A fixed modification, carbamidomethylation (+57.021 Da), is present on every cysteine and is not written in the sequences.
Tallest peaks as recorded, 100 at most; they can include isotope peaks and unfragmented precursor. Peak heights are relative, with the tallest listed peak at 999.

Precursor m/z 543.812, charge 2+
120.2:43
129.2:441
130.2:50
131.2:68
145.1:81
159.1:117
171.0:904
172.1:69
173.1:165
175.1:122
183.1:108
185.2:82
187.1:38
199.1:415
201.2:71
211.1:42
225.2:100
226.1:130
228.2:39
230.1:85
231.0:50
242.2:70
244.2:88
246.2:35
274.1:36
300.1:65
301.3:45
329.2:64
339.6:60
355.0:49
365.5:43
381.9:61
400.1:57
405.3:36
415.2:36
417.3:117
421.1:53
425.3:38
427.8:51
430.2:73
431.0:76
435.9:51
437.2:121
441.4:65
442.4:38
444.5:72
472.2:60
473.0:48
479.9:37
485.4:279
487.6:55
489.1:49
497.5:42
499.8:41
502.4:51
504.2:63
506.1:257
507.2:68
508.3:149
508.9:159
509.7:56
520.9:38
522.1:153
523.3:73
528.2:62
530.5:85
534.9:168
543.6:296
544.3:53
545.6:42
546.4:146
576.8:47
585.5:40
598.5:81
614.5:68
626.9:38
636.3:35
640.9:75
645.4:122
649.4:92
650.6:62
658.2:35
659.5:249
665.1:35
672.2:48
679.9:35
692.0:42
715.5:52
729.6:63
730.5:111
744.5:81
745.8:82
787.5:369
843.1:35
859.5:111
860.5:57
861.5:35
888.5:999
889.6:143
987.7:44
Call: VVTGALEIER (prob. 99%)
Chemical formula: C47H83N13O16 | Calculated mass: 1085.6081 Da | Explained intensity: 39% | Backbone bonds with an ion: 8 of 9 | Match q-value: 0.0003 | Species: Methylorubrum extorquens | Measured neutral mass: 1085.609 Da
Annotation: 171.0 -> a2 | 175.1 -> y1 | 199.1 -> b2 | 329.2 -> a4 | 417.3 -> y3 | 485.4 -> y9-H2O++ | 534.9 -> precursor-H2O++ | 546.4 -> y4 | 659.5 -> y5 | 730.5 -> y6 | 787.5 -> y7 | 888.5 -> y8 | 889.6 -> y8 isotope | 987.7 -> y9

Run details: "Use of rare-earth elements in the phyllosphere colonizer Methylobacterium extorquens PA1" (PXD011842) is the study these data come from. organism=Methylorubrum extorquens PA1. Sample details: strain: PA1; material: bacterial cells. The peptides result from digestion with trypsin. Mass spectrometer Orbitrap Fusion, fragmentation HCD. The fragment scans are low resolution (about ±0.5 m/z).